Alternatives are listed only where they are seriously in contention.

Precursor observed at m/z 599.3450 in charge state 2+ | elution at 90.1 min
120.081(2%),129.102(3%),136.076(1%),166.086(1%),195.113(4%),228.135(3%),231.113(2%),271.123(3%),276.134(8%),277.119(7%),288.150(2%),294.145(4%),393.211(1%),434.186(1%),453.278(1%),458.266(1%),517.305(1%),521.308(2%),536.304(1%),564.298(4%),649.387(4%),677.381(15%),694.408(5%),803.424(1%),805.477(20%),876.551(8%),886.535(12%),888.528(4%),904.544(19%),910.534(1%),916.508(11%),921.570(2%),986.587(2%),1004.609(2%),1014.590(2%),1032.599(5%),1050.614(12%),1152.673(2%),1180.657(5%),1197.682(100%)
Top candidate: MRYLLKVQF
How sure: 99%
Elemental formula: C57H92N14O12S
Monoisotopic mass: 1196.6740 Da
Mass error: +1.2 ppm
Backbone bonds with an ion: 6 of 8
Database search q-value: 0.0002
Protein match: Poly [ADP-ribose] polymerase 2 (PARP2, Q9UGN5)
Protein's organism: Homo sapiens
Order not shown by the fragments: M1-R2, Y3-L4
Ions assigned: 120.08 immonium F, 136.08 immonium Y, 166.09 y1+, 271.12 b2-NH3+, 276.13 y2-H2O+, 277.12 y2-NH3+, 288.15 b2+, 294.15 y2+, 393.21 y3+, 434.19 b3-NH3+, 521.31 y4+, 536.30 a4+, 564.30 b4+, 649.39 a5+, 677.38 b5+, 805.48 b6+, 876.55 a7+, 886.54 b7-H2O+, 904.54 b7+, 910.53 y7+, 1004.61 a8+, 1014.59 b8-H2O+, 1032.60 b8+, 1197.68 prec+

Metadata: Sample organism: Homo sapiens. Sample details: material: primary tumor tissue (colon); clinical group: colorectal adenocarcinoma; extract: HLA class I peptides (W6/32 immunoprecipitation). Sample preparation did not include digestion with a protease. Source instrument: Orbitrap Ascend.